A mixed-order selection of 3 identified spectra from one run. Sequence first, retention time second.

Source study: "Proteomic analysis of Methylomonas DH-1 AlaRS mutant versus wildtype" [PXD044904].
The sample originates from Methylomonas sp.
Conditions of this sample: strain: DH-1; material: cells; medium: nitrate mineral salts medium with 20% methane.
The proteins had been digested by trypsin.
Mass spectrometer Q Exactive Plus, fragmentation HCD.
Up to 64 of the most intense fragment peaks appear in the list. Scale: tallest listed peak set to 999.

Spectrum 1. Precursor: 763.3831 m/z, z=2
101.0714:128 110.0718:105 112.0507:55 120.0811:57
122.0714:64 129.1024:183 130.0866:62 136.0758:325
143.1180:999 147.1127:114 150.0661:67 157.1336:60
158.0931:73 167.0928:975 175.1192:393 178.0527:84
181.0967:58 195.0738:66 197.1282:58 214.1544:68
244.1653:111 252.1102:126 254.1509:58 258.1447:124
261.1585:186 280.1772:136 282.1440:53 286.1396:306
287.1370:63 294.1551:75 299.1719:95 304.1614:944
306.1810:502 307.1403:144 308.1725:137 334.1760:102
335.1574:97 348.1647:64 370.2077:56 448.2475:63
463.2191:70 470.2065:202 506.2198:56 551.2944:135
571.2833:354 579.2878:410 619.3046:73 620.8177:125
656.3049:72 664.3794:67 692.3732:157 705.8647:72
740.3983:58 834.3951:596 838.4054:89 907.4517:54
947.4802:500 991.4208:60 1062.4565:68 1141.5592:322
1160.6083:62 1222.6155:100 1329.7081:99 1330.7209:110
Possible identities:
* DGLVH(+57.02)ISQISDER: 90%
Fragment ions:
- Imm-Q, 101.0714
- Imm-H, 110.0718
- y1-NH3, 158.0931
- y1, 175.1192
- a3, 258.1447
- internal H(+57.02)I-CO, 280.1772
- b3, 286.1396
- y2-NH3, 287.1370
- internal VH(+57.02), 294.1551
- y2, 304.1614
- internal H(+57.02)I, 308.1725
- y4, 506.2198
- a5, 551.2944
- y9++, 571.2833
- b5, 579.2878
- y5, 619.3046
- y10++, 620.8177
- a6, 664.3794
- b6, 692.3732
- y12++, 705.8647
- y7, 834.3951
- y8, 947.4802
- y9, 1141.5592
- b11, 1222.6155
Recorded at 23.5 min

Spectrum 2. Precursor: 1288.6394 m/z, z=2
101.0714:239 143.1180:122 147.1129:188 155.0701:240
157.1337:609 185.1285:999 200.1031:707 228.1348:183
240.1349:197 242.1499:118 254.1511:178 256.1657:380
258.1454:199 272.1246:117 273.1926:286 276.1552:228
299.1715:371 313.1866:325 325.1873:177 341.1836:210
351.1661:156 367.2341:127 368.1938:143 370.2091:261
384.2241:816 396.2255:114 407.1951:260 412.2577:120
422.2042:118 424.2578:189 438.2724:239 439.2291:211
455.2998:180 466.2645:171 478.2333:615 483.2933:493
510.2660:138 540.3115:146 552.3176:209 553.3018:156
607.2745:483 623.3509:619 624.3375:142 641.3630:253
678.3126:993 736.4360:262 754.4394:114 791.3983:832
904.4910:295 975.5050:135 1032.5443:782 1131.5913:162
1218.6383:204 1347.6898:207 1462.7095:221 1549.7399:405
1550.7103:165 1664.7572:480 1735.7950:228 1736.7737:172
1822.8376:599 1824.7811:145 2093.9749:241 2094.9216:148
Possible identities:
* AIAQVGTISAN(+0.98)SDESVGAIIAEAMEK: 98%
Fragment ions:
- Imm-Q, 101.0714
- y1, 147.1129
- a2, 157.1337
- b2, 185.1285
- internal AQ, 200.1031
- internal QV, 228.1348
- internal GAI, 242.1499
- b3, 256.1657
- y2-H2O, 258.1454
- internal AEA, 272.1246
- y2, 276.1552
- internal AQV, 299.1715
- internal IAQ, 313.1866
- b4, 384.2241
- y3, 407.1951
- internal IAQV, 412.2577
- a5, 455.2998
- b5-NH3, 466.2645
- y4, 478.2333
- b5, 483.2933
- b6, 540.3115
- y5, 607.2745
- b7-H2O, 623.3509
- b7-NH3, 624.3375
- b7, 641.3630
- y6, 678.3126
- b8-H2O, 736.4360
- b8, 754.4394
- y7, 791.3983
- y8, 904.4910
- y10, 1032.5443
- y12, 1218.6383
- y13, 1347.6898
- y14, 1462.7095
- y15, 1549.7399
- y16, 1664.7572
- y17, 1735.7950
- y18, 1822.8376
- y21, 2093.9749
Recorded at 50.1 min

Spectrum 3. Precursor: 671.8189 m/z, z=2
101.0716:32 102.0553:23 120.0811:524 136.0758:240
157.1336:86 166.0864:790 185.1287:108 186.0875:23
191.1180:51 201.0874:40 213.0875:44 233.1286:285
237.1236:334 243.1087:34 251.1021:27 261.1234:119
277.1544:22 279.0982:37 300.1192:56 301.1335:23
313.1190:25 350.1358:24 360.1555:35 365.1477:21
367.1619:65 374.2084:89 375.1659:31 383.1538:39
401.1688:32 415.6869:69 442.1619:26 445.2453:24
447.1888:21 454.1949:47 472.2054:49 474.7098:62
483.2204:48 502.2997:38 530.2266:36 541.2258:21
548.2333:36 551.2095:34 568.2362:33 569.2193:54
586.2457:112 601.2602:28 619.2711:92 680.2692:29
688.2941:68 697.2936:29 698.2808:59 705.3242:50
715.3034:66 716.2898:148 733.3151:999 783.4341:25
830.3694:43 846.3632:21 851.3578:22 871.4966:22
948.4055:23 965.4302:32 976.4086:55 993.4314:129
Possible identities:
* FPDSTANPYLAF: 99%
Fragment ions:
- Imm-F, 120.0811
- Imm-Y, 136.0758
- internal LA-CO, 157.1336
- y1, 166.0864
- internal LA, 185.1287
- internal AN, 186.0875
- internal PD, 213.0875
- internal PY-CO, 233.1286
- y2, 237.1236
- internal PY, 261.1234
- internal YL, 277.1544
- internal PDS, 300.1192
- b3, 360.1555
- internal PYL, 374.2084
- internal NPY, 375.1659
- internal PDST, 401.1688
- internal PYLA, 445.2453
- b4, 447.1888
- internal PDSTA, 472.2054
- b5-H2O, 530.2266
- b5, 548.2333
- internal PDSTAN, 586.2457
- b6-H2O, 601.2602
- b6, 619.2711
- a7, 705.3242
- b7-H2O, 715.3034
- b7-NH3, 716.2898
- b7, 733.3151
- b8, 830.3694
- a9, 965.4302
- b9-NH3, 976.4086
- b9, 993.4314
Recorded at 48.6 min